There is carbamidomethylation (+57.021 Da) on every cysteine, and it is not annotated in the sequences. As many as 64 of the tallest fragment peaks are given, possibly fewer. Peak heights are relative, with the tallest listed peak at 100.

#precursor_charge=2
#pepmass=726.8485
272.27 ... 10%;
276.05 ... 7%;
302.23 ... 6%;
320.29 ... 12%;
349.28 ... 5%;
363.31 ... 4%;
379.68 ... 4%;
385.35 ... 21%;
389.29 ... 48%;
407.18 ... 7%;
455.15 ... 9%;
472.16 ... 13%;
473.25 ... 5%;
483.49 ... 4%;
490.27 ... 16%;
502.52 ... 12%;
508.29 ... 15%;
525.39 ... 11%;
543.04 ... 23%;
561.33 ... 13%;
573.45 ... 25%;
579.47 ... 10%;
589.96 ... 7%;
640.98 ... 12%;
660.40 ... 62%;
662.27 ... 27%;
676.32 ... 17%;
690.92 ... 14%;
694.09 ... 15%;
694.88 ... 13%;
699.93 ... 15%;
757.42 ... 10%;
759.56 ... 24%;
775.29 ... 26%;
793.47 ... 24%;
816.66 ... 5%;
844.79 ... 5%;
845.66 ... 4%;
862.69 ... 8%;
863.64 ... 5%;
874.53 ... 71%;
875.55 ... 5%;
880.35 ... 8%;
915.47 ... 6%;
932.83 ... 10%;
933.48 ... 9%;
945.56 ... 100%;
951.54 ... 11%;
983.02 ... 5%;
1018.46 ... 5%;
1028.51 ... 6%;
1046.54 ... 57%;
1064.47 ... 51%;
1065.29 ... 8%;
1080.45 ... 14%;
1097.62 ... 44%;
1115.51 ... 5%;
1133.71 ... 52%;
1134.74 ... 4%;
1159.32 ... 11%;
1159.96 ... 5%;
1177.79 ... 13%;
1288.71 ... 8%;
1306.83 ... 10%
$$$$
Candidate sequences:
#1 DGM(ox)STADVSAILEK, high, 99%
Chemical formula: C59H101N15O25S | Calculated mass: 1451.6814 Da | Intensity explained: 71% | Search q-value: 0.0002 | Protein: Uncharacterized protein YqzC (yqzC, O32023) | Protein positions: 96-109 | Taxon: Bacillus subtilis
Ions assigned: 945.56 [y9], 874.53 [y8], 660.40 [y6], 1046.54 [y10], 1133.71 [y11], 1064.47 [b11], 389.29 [y3], 775.29 [b8-18], 573.45 [y5], 759.56 [y7], 793.47 [b8], 676.32 [b7-18], 490.27 [b5-18], 694.09 [b7], 508.29 [b5], 1177.79 [b12], 561.33 [b6-18], 640.98 [y12(2+)], 320.29 [b3], 502.52 [y4], 951.54 [b10], 579.47 [b6], 1306.83 [b13], 933.48 [b10-18], 880.35 [b9], 1288.71 [b13-18], 1065.29 [b11 isotope], 407.18 [b4], 276.05 [y2], 1028.51 [y10-18], 302.23 [b3-18], 1115.51 [y11-18], 875.55 [y8 isotope], 1134.74 [y11 isotope]

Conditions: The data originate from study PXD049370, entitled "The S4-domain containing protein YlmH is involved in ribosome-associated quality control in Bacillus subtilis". Sample from Bacillus subtilis subsp. subtilis str. 168. The study looks for new ribosome rescue factors in Bacillus subtilis and identifies YlmH as a ribosome-associated quality control factor. Proteomics of anti-FLAG pull-downs (YlmH-FLAG, other tagged proteins and an untagged control) confirmed that YlmH co-purifies with 50S ribosomal subunit proteins. Proteolytic enzyme: trypsin. Note that the instrument was Q Exactive Plus. Expect fragment mass errors of up to 0.5 m/z.